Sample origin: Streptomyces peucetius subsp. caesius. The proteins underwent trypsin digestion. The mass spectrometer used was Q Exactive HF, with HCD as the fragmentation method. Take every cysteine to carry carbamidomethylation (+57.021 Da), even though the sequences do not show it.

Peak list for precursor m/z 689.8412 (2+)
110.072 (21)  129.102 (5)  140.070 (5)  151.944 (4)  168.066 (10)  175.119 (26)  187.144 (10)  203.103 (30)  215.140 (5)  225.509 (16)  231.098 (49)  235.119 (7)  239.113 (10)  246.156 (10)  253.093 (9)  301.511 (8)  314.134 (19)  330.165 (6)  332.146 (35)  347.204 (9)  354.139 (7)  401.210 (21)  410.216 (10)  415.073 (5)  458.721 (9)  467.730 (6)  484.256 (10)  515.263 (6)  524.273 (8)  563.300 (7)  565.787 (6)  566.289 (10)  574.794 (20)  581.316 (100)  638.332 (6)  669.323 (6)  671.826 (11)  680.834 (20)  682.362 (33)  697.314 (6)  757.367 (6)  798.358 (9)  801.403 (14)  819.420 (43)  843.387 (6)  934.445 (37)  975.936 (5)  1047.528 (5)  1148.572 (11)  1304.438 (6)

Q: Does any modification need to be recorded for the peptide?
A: No modification to report.

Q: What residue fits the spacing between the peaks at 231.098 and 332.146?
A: The match is threonine (T): gap 101.048, residue mass 101.048.

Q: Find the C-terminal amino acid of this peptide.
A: Arginine, symbol R.

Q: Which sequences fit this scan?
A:
1. TETIDHTPHTAR 0.99

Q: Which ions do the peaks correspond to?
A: 581.316 y_5, 231.098 b_2, 819.420 y_7, 934.445 y_8, 332.146 b_3, 682.362 y_6, 203.103 a_2, 175.119 y_1, 401.210 y_7-18^2, 110.072 immonium H, 680.834 parent-18^2, 574.794 y_10^2, 314.134 b_3-18, 801.403 y_7-18, 1148.572 y_10, 187.144 int TI-28, 239.113 int HT, 484.256 y_4, 410.216 y_7^2, 246.156 y_2, 566.289 y_10-17^2, 347.204 y_3, 253.093 int DH, 798.358 b_7, 458.721 y_8-18^2, 524.273 y_9^2, 235.119 int PH, 563.300 y_5-18, 354.139 int DHT, 565.787 y_10-18^2, 697.314 b_6, 330.165 int TID, 467.730 y_8^2, 515.263 y_9-18^2, 669.323 a_6, 1047.528 y_9, 215.140 int TI